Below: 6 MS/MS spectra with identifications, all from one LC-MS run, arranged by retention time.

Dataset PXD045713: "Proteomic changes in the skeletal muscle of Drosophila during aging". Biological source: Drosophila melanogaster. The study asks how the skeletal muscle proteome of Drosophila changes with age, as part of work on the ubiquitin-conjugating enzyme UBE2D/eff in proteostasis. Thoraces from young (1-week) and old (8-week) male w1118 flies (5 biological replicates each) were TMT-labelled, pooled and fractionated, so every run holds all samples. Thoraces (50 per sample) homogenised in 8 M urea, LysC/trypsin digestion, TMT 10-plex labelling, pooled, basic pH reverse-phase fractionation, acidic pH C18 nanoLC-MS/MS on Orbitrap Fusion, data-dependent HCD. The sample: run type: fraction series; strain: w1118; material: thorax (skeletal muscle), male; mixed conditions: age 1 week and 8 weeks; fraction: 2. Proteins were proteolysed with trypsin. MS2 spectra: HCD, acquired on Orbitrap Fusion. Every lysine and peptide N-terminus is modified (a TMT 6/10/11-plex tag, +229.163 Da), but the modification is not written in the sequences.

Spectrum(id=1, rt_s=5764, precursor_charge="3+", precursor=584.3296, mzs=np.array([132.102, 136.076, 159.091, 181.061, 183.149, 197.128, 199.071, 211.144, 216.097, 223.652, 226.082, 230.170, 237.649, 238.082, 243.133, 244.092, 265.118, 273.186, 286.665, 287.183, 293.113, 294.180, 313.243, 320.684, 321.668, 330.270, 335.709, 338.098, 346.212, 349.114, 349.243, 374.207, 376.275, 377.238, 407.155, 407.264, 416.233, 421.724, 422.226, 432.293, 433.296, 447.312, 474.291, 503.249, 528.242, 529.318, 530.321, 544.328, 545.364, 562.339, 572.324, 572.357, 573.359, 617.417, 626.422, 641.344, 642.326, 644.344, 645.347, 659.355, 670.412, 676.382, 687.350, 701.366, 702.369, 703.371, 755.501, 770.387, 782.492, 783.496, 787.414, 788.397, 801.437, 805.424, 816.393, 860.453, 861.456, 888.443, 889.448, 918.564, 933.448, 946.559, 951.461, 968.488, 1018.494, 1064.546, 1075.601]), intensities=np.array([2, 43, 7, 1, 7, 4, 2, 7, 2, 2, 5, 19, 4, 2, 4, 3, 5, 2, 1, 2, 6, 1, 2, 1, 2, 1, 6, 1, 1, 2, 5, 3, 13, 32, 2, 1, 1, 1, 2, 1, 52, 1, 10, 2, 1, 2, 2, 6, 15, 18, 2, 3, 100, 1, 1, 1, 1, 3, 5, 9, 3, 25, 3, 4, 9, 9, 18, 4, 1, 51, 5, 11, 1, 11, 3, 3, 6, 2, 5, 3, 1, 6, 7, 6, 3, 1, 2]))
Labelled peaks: y1 +K at 376.28, y2 +G at 433.30, y3 +E at 562.34, y4 +N at 676.38, y5 +E at 805.42, y6 +Y at 968.49, b1 +F at 377.24, b2 +P at 474.29, b3 +V at 573.36, b4 +P at 670.41, b5 +L at 783.50, b6 +Y at 946.56, b7 +E at 1075.60, y3-H2O at 544.33, y4-NH3 at 659.36, y5-H2O at 787.41, y5-NH3 at 788.40, y6-NH3 at 951.46, y7-NH3 at 1064.55, a1 at 349.24, a3 at 545.36, a5 at 755.50, a6 at 918.56, int PL-CO at 183.15, int PV at 197.13, int PL at 211.14, int EN-CO at 216.10, int EN-H2O at 226.08, int EN at 244.09, int YE-CO at 265.12, int YE at 293.11, int PVP at 294.18, int PLY at 374.21, int YEN at 407.16, int PVPL at 407.26, int PLYE at 503.25, imm Y at 136.08, intact tag at 230.17
Best candidate: FPVPLYENEGK [0.99]
Elemental formula: C77[13C]8H129N15[15N]2O22; Protein match: Protein rogdi (rogdi, Q9VVE2); Organism: Drosophila melanogaster; Measured neutral mass: 1749.967 Da

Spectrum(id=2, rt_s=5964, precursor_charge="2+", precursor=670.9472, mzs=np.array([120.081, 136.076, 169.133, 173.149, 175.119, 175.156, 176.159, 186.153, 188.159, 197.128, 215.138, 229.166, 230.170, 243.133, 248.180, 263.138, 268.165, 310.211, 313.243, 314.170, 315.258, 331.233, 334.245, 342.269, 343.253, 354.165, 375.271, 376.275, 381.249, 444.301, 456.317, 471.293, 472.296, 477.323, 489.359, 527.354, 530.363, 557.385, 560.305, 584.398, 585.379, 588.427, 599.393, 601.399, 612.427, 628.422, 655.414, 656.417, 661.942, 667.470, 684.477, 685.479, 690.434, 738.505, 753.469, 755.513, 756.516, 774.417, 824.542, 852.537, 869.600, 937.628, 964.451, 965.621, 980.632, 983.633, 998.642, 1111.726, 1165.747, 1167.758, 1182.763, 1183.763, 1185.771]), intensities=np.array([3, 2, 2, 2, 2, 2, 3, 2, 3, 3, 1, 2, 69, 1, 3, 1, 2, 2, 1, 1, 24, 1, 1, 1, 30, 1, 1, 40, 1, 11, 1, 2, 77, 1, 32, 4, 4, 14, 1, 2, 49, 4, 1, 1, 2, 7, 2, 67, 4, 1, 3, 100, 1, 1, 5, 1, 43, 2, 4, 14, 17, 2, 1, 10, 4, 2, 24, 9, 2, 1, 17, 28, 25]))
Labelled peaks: y1 +K at 376.28, y2 +L at 489.36, y3 +V at 588.43, y4 +P at 685.48, y5 +A at 756.52, y6 +I at 869.60, y7 +E at 998.64, b1 +I at 343.25, b2 +E at 472.30, b3 +I at 585.38, b4 +A at 656.42, b5 +P at 753.47, b6 +V at 852.54, b7 +L at 965.62, y4-H2O at 667.47, y7-H2O at 980.63, a1 at 315.26, a2 at 444.30, a3 at 557.39, a4 at 628.42, a6 at 824.54, a7 at 937.63, prec-H2O(2+) at 661.94, int PV-CO at 169.13, int PV at 197.13, int EI-CO at 215.14, int EI at 243.13, int APV at 268.17, int PVL at 310.21, int EIA at 314.17, int IAPV at 381.25, intact tag at 230.17
Best candidate: IEIAPVLK [0.99]
Elemental formula: C58[13C]8H115N11[15N]2O15; Protein match: Oxysterol-binding protein (Osbp, O18397); Organism: Drosophila melanogaster; Measured neutral mass: 1339.880 Da

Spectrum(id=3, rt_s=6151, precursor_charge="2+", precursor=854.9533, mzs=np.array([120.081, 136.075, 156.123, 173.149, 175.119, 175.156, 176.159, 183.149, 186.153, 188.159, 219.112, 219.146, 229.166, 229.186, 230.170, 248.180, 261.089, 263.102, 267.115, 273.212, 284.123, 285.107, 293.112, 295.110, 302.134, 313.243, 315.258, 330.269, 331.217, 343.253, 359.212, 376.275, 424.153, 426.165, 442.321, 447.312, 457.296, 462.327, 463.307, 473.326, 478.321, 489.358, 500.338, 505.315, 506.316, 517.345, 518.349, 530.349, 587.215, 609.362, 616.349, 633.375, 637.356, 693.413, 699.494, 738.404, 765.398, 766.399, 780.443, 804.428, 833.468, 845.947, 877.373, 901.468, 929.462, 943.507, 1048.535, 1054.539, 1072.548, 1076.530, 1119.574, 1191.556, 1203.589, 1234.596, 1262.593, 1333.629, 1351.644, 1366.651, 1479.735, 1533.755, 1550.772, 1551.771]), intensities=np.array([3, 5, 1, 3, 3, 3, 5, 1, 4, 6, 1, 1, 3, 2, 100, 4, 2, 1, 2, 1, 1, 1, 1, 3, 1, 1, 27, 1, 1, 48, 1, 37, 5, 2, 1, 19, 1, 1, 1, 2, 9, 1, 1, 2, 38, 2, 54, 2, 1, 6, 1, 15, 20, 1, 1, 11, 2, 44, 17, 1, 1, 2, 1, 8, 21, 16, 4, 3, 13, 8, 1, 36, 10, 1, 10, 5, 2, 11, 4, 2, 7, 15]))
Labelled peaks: y1 +K at 376.28, y2 +A at 447.31, y3 +A at 518.35, y4 +D at 633.38, y5 +F at 780.44, y6 +Y at 943.51, y7 +E at 1072.55, y8 +M at 1203.59, y9 +Y at 1366.65, b1 +L at 343.25, b2 +Y at 506.32, b3 +M at 637.36, b4 +E at 766.40, b5 +Y at 929.46, b6 +F at 1076.53, b7 +D at 1191.56, b8 +A at 1262.59, b9 +A at 1333.63, y3-H2O at 500.34, y4-NH3 at 616.35, y7-H2O at 1054.54, a1 at 315.26, a2 at 478.32, a3 at 609.36, a4 at 738.40, a5 at 901.47, a6 at 1048.54, a8 at 1234.60, prec-H2O(2+) at 845.95, int ME at 261.09, int FD at 263.10, int YM-CO at 267.12, int EY at 293.11, int YM at 295.11, int YME at 424.15, int YFD at 426.17, int YMEY at 587.22, imm F at 120.08, imm Y at 136.08, intact tag at 230.17
Best candidate: LYMEYFDAAK [0.99]
Elemental formula: C75[13C]8H123N13[15N]2O21S; Protein match: non-specific serine/threonine protein kinase (Tcs5, Q9VRJ6); Organism: Drosophila melanogaster; Measured neutral mass: 1707.892 Da

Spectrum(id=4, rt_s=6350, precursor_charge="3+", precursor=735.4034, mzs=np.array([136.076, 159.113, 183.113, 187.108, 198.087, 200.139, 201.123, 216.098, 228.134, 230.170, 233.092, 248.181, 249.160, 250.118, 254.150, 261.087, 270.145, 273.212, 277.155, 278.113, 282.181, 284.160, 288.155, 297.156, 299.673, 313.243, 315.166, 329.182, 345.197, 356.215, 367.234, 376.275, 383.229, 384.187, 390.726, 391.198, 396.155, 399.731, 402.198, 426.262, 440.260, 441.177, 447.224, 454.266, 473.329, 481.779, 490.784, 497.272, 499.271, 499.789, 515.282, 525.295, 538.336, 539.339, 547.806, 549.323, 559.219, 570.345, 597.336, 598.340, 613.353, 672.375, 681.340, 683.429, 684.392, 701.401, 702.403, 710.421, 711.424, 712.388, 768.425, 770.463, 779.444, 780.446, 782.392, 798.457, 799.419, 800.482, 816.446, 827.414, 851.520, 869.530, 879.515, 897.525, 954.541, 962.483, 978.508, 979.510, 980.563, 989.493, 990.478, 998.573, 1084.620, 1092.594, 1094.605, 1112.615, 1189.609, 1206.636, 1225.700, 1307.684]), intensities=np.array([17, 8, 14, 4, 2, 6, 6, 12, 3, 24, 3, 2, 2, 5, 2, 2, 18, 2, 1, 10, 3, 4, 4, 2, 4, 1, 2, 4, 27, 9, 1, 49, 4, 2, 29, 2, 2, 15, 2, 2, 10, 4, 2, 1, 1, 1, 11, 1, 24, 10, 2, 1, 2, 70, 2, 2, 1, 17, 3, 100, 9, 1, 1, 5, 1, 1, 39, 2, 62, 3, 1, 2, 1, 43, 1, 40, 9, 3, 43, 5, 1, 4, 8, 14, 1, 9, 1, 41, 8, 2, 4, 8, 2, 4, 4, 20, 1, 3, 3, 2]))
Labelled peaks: y1 +K at 376.28, y2 +Y at 539.34, y3 +Y at 702.40, y4 +N at 816.45, y5 +Y at 979.51, y6 +I at 1092.59, y7 +N at 1206.64, y8 +T at 1307.68, b1 +D at 345.20, b3 +PG at 499.27, b4 +V at 598.34, b5 +I at 711.42, b6 +S at 798.46, b7 +V at 897.53, b8 +T at 998.57, b9 +N at 1112.62, b10 +I at 1225.70, y3-H2O at 684.39, y4-NH3 at 799.42, y5-NH3 at 962.48, y7-NH3 at 1189.61, b6-H2O at 780.45, b7-H2O at 879.52, b8-H2O at 980.56, b9-H2O at 1094.61, a4 at 570.35, a5 at 683.43, a6 at 770.46, a7 at 869.53, a9 at 1084.62, int SV-CO at 159.11, int IS-H2O at 183.11, int SV at 187.11, int TN-H2O at 198.09, int NI-CO at 200.14, int IS at 201.12, int TN at 216.10, int NI at 228.13, int IY-CO at 249.16, int YN-CO at 250.12, int PGV at 254.15, int SVT-H2O at 270.15, int IY at 277.16, int YN at 278.11, int SVT at 288.16, int VTN-H2O at 297.16, int VTN at 315.17, int TNI at 329.18, int PGVI at 367.23, int NIY at 391.20, int SVTN at 402.20, int YNY at 441.18, int PGVIS at 454.27, imm Y at 136.08, intact tag at 230.17
Best candidate: DPGVISVTNIYNYYK [0.99]
Elemental formula: C97[13C]8H160N20[15N]2O29; Protein match: Probable transaldolase (Taldo, Q9W1G0); Organism: Drosophila melanogaster; Measured neutral mass: 2203.188 Da

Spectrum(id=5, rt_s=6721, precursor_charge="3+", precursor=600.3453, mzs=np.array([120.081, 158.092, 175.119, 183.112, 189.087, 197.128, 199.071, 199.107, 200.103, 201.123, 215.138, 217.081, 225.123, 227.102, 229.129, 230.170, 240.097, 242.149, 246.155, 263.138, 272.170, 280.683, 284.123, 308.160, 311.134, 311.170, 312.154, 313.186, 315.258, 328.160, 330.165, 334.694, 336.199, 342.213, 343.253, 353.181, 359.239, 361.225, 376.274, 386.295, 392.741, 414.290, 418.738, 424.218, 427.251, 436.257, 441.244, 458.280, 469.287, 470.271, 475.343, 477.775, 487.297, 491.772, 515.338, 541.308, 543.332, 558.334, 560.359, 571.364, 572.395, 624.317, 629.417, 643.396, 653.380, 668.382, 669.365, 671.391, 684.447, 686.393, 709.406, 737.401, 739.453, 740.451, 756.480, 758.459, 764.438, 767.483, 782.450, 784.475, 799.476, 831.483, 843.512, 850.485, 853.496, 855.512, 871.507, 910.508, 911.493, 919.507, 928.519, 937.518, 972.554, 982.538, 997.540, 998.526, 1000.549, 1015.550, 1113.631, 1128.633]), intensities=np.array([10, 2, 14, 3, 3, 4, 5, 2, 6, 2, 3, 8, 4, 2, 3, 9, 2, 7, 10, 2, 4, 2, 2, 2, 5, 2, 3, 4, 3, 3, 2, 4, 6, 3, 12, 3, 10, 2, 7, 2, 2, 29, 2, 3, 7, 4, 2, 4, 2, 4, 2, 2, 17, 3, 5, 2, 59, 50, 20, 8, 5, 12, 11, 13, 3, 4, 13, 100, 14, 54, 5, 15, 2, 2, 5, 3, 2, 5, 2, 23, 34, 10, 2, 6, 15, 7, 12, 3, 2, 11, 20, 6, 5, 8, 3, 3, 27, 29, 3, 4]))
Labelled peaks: y1 +R at 175.12, y2 +A at 246.16, y3 +L at 359.24, y4 +Q at 487.30, y5 +A at 558.33, y6 +Q at 686.39, y7 +L at 799.48, y8 +E at 928.52, y9 +S at 1015.55, y10 +L at 1128.63, b1 +L at 343.25, b2 +A at 414.29, b3 +E at 543.33, b4 +Q at 671.39, b5 +L at 784.48, b6 +S at 871.51, b7 +E at 1000.55, b8 +L at 1113.63, y1-NH3 at 158.09, y2-NH3 at 229.13, y3-NH3 at 342.21, y4-H2O at 469.29, y4-NH3 at 470.27, y5-NH3 at 541.31, y6-NH3 at 669.37, y7-NH3 at 782.45, y8-H2O at 910.51, y8-NH3 at 911.49, y9-H2O at 997.54, y9-NH3 at 998.53, b4-H2O at 653.38, b6-H2O at 853.50, b7-H2O at 982.54, a1 at 315.26, a2 at 386.30, a3 at 515.34, a4 at 643.40, a5 at 756.48, a6 at 843.51, a7 at 972.55, int LS-H2O at 183.11, int SE-CO at 189.09, int SE-H2O at 199.07, int QA at 200.10, int LS at 201.12, int SE at 217.08, int QL at 242.15, int LSE-H2O at 312.15, int LQA at 313.19, int QAQ at 328.16, int LSE at 330.17, int LQAQ at 441.24, intact tag at 230.17
Best candidate: LAEQLSELQAQLAR [0.99]
Elemental formula: C75[13C]4H136N21[15N]O25; Protein match: Protein lava lamp (lva, Q8MSS1); Organism: Drosophila melanogaster; Measured neutral mass: 1798.014 Da

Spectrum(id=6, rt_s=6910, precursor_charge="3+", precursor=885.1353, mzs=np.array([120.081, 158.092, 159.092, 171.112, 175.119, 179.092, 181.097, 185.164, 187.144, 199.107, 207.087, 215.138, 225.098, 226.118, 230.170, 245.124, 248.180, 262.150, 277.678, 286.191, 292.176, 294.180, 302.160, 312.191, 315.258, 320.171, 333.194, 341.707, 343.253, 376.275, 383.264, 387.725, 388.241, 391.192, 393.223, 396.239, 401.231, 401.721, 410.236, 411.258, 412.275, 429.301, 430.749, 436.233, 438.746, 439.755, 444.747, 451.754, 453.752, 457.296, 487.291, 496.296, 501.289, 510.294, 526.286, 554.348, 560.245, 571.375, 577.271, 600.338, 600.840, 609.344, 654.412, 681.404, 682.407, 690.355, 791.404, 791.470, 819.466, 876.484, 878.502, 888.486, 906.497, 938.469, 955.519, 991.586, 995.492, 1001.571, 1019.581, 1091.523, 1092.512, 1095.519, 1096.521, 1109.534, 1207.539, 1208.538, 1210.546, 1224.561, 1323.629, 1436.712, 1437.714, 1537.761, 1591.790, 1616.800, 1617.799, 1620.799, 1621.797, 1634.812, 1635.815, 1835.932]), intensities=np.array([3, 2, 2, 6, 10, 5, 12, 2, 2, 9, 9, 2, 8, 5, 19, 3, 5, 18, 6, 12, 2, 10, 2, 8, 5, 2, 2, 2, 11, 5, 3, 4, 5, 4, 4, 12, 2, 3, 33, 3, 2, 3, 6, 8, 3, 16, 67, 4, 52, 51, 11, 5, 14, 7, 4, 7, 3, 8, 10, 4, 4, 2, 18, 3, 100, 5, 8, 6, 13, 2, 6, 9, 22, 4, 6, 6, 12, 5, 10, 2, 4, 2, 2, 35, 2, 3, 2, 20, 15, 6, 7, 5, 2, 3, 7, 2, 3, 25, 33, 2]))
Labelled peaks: y1 +R at 175.12, y2 +S at 262.15, y3 +E at 391.19, y4 +W at 577.27, y5 +I at 690.36, y6 +T at 791.40, y7 +F at 938.47, y8 +G at 995.49, y9 +N at 1109.53, y10 +D at 1224.56, y11 +V at 1323.63, y12 +L at 1436.71, y13 +T at 1537.76, y14 +P at 1634.81, b1 +I at 343.25, b2 +N at 457.30, b3 +P at 554.35, b4 +Q at 682.41, b5 +H at 819.47, b5(2+) at 410.24, b6 +S at 906.50, b6(2+) at 453.75, b7 +I at 1019.58, b7(2+) at 510.29, b9(2+) +PT at 609.34, y1-NH3 at 158.09, y2-NH3 at 245.12, y4-NH3 at 560.25, y9-H2O at 1091.52, y9-NH3 at 1092.51, y10-NH3 at 1207.54, y14-H2O at 1616.80, y14-NH3 at 1617.80, b5-H2O(2+) at 401.23, b5-NH3(2+) at 401.72, b6-H2O at 888.49, b6-H2O(2+) at 444.75, b7-H2O at 1001.57, b7-H2O(2+) at 501.29, b9-H2O(2+) at 600.34, a1 at 315.26, a2 at 429.30, a4 at 654.41, a5 at 791.47, a6 at 878.50, a7 at 991.59, int PT-CO at 171.11, int PT-H2O at 181.10, int TL-CO at 187.14, int PT at 199.11, int HS-H2O at 207.09, int TL at 215.14, int HS at 225.10, int PQ at 226.12, int IPT-H2O at 294.18, int IPT at 312.19, int PTLV at 411.26, int PTLVD at 526.29, imm F at 120.08, imm W at 159.09, intact tag at 230.17, b9-H2O(2+)+i at 600.84, y10-NH3+i at 1208.54, y12+i at 1437.71, y14+i at 1635.82
Best candidate: INPQHSIPTLVDNGFTIWESR [0.99]
Elemental formula: C117[13C]4H186N31[15N]O35; Protein match: Inactive glutathione S-transferase D3 (GstD3, Q9VG97); Organism: Drosophila melanogaster; Measured neutral mass: 2652.384 Da